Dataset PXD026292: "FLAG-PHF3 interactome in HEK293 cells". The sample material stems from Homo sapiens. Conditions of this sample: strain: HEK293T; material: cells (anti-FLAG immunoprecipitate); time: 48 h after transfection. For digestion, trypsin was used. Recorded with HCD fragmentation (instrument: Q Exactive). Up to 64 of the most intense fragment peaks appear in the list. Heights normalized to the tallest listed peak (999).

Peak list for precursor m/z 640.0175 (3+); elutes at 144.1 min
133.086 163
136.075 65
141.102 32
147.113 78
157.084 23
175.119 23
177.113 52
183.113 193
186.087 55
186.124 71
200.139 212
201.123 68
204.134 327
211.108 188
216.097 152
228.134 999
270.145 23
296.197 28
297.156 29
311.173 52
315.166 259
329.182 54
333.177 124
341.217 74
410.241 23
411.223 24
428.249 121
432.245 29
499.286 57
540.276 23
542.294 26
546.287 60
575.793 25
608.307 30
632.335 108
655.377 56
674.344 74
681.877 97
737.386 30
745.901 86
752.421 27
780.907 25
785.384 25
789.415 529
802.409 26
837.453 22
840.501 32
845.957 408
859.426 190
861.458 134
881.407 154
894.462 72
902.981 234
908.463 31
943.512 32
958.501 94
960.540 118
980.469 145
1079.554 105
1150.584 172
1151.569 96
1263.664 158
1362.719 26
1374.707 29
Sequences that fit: no peptide assigned